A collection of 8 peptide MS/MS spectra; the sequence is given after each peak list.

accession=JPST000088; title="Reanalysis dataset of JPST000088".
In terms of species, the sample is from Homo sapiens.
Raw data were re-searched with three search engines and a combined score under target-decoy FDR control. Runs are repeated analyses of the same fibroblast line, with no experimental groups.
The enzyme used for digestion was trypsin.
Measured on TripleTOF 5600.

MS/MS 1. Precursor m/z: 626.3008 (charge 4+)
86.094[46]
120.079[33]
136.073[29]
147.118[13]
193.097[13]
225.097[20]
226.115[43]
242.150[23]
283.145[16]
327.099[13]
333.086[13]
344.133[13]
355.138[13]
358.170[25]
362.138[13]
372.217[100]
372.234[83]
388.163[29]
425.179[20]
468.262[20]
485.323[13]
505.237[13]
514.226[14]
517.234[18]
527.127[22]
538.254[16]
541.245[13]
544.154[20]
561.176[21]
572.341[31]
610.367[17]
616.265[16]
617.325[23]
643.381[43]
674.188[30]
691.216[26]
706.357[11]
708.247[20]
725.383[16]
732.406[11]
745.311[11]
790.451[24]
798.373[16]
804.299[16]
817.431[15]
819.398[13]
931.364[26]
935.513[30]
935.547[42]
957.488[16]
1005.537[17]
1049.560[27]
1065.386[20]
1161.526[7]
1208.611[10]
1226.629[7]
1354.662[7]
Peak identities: 372.217 = y3; 572.341 = y5; 643.381 = y6; 790.451 = y7; 1005.537 = y9; 333.086 = b3; 561.176 = b5; 708.247 = b6; 1065.386 = b9; 1208.611 = y11-NH3; 544.154 = b5-NH3; 691.216 = b6-NH3; 804.299 = b7-NH3; 86.094 = Imm-L/I; 120.079 = Imm-F; 136.073 = Imm-Y
Possible sequences:
* GC(+57.02)DNNFIEDVLGYTNFASIPQK (prob. 90%)
Calculated mass: 2501.1533 Da; Residues the ladder does not order: G1-D3, I7-D9, V10-Y13, T14-N15, S18-I19, P20-K22

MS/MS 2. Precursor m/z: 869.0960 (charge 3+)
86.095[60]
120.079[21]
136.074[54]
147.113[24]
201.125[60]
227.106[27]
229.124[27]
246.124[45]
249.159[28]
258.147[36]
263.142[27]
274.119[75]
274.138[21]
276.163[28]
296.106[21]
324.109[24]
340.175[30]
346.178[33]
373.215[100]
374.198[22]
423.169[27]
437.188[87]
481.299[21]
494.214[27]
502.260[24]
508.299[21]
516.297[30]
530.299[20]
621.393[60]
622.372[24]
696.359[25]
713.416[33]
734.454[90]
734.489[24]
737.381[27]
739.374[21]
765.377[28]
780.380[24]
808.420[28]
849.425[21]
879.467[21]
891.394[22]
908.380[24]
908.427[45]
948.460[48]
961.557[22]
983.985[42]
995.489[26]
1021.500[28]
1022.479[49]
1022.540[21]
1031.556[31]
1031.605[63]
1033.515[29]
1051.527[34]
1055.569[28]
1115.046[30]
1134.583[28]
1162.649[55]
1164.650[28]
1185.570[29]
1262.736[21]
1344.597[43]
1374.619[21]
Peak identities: 147.113 = y1; 276.163 = y2; 373.215 = y3; 502.260 = y4; 908.427 = y7; 1021.500 = y8; 1344.597 = y10; 201.125 = b2; 508.299 = b5; 734.454 = b7; 1031.605 = b10; 516.297 = b10++; 1162.649 = b11; 258.147 = y2-H2O; 891.394 = y7-NH3; 437.188 = internal C(+57.02)YL; 86.095 = Imm-L/I; 136.074 = Imm-Y
Possible sequences:
* SILGHILPEAMVC(+57.02)YLENYEPEK (prob. 90%)
Calculated mass: 2604.2604 Da; Residues the ladder does not order: S1-I2, L3-H5, P8-A10, C13-Y14, E16-Y18

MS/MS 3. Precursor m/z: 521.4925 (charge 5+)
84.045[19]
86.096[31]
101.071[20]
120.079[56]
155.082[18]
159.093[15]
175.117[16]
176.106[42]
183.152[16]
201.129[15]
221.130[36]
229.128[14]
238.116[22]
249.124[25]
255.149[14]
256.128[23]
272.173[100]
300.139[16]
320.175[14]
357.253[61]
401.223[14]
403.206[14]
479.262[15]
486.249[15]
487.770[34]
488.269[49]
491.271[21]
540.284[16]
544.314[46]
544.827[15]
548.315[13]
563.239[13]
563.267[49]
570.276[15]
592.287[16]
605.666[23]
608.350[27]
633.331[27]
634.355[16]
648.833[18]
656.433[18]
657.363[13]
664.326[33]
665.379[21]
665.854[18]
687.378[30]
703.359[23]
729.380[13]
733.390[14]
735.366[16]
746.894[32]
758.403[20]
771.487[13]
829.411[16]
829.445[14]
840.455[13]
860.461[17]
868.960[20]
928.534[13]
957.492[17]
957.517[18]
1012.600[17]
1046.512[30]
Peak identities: 357.253 = y3; 272.173 = y5++; 656.433 = y6; 1012.600 = y9; 320.175 = b2; 563.267 = b4; 664.326 = b5; 1046.512 = b9; 592.287 = b10++; 648.833 = b11++; 746.894 = b13++; 860.461 = b15++; 84.045 = Imm-E-H2O; 86.096 = Imm-L/I; 101.071 = Imm-Q
Possible sequences:
* RYQDTPGVEHIPVVQIDLSVPLK (prob. 90%)
Calculated mass: 2602.4119 Da; Residues the ladder does not order: R1-Y2, Q3-D4, P6-E9, P12-V13, I16-D17, S19-V20, P21-K23

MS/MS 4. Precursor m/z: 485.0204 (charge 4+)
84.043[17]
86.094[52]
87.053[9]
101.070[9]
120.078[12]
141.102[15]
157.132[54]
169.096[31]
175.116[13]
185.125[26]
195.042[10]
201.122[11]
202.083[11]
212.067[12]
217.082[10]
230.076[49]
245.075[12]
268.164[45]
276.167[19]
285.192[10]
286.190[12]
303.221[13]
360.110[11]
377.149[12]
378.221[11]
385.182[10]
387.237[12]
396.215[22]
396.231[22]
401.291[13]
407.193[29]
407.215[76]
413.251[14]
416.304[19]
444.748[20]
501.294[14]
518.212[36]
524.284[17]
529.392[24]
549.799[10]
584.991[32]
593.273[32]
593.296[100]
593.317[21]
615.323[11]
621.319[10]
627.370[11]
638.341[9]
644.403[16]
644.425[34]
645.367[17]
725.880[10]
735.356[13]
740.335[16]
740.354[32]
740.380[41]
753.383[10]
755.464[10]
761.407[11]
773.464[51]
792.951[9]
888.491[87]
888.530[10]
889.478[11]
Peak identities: 303.221 = y2; 416.304 = y3; 529.392 = y4; 644.403 = y5; 773.464 = y6; 387.237 = y6++; 888.491 = y7; 444.748 = y7++; 501.294 = y8++; 615.323 = y10++; 584.991 = y15+++; 185.125 = b2; 286.190 = y2-NH3; 627.370 = y5-NH3; 755.464 = y6-H2O; 378.221 = y6-H2O++; 549.799 = y9-NH3++; 157.132 = a2; 360.110 = internal DED; 396.231 = internal PAVQ; 86.094 = Imm-L/I
Possible sequences:
* ALPAVQQNNLDEDLIRK (prob. 99%)
Calculated mass: 1936.0378 Da; Residues the ladder does not order: A1-L2, P3-Q7, R16-K17

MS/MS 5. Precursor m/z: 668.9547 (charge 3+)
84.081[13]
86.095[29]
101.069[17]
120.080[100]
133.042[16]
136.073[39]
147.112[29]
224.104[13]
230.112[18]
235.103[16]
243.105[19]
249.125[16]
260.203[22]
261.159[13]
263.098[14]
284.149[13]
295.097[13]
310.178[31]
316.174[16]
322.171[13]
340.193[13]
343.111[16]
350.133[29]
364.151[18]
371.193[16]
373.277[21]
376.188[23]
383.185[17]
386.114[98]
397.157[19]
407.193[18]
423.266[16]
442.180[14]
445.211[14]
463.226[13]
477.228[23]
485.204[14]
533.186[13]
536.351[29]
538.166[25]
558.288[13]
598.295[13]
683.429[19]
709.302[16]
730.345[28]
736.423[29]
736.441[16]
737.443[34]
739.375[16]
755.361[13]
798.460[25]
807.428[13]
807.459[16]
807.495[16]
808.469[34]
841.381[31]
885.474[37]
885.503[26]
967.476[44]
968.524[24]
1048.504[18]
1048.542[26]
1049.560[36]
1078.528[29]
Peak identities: 147.112 = y1; 373.277 = y3; 536.351 = y4; 736.423 = y6; 807.459 = y7; 967.476 = y8; 386.114 = b3; 533.186 = b4; 1078.528 = y9-NH3; 364.151 = internal AEY; 84.081 = Imm-K-NH3; 86.095 = Imm-L/I; 120.080 = Imm-F; 133.042 = Imm-C(cam); 136.073 = Imm-Y
Possible sequences:
* (-17.03)-QNC(+57.02)FDDFQC(+57.02)AAEYLIK (prob. 99%)
Calculated mass: 2003.8393 Da; Residues the ladder does not order: Q1-C3, D5-Q8, A11-E12

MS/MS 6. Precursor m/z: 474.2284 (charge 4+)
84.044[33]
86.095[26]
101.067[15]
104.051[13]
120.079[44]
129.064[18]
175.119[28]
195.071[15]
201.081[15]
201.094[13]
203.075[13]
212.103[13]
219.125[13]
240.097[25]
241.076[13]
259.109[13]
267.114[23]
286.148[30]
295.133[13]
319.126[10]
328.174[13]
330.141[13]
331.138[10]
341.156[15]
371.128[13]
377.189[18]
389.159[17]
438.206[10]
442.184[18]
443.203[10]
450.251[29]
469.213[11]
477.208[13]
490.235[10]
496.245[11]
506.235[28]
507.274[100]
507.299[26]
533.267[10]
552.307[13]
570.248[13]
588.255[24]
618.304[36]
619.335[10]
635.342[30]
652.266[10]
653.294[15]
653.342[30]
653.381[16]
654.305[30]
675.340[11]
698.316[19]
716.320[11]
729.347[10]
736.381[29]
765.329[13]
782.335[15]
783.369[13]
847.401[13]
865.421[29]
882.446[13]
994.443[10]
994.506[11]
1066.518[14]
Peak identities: 175.119 = y1; 450.251 = y3; 507.274 = y4; 635.342 = y5; 736.381 = y6; 865.421 = y7; 533.267 = y9++; 389.159 = b3; 588.255 = b5; 716.320 = b6; 286.148 = y2-NH3; 490.235 = y4-NH3; 618.304 = y5-NH3; 847.401 = y7-H2O; 240.097 = b2-H2O; 442.184 = b4-H2O; 570.248 = b5-H2O; 84.044 = Imm-E-H2O; 86.095 = Imm-L/I; 104.051 = Imm-M; 120.079 = Imm-F
Possible sequences:
* EQMAQQLAEETQGFQR (prob. 90%)
Calculated mass: 1892.8687 Da; Residues the ladder does not order: E1-M3, A4-Q5, A8-E9, F14-Q15

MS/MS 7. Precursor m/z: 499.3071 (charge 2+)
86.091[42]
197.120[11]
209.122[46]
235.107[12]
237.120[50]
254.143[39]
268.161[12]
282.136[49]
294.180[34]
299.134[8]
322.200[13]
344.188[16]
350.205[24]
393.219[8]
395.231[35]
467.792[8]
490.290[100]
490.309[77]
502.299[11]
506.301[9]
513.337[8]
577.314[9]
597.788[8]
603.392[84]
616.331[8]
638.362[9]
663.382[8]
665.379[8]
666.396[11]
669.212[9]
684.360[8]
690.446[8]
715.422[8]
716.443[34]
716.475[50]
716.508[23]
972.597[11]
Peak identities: 490.290 = y4; 603.392 = y5; 716.475 = y6; 395.231 = b4; 344.188 = y3-H2O; 490.309 = prec-H2O++
Possible sequences:
* (-17.03)-QIGIIKTNK (prob. 85%)
Calculated mass: 996.5968 Da; Residues the ladder does not order: Q1-G3, K6-K9

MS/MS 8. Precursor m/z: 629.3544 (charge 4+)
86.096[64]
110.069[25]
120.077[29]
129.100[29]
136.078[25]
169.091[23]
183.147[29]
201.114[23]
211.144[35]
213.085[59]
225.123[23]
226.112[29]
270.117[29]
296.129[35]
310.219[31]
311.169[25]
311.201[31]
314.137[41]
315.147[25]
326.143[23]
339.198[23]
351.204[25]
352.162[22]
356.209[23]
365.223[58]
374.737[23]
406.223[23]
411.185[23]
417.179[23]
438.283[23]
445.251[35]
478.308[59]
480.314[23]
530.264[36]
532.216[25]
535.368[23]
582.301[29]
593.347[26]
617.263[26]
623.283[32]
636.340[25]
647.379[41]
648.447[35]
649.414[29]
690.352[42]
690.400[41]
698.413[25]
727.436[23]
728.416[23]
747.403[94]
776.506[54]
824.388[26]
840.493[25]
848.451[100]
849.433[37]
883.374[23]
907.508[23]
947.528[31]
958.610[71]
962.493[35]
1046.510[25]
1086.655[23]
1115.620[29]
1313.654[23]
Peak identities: 365.223 = y3; 478.308 = y4; 747.403 = y7; 848.451 = y8; 947.528 = y9; 1115.620 = y11; 339.198 = b4; 776.506 = b8; 1086.655 = b11; 1313.654 = y13-H2O; 314.137 = internal PTD; 648.447 = internal PLVKPL; 86.096 = Imm-L/I
Possible sequences:
* GAPLVKPLPVNPTDPAVTGPDIFAK (prob. 90%)
Calculated mass: 2513.3894 Da; Residues the ladder does not order: G1-L4, V5-L8, P9-N11, P12-D14, P15-A16, G19-D21, F23-K25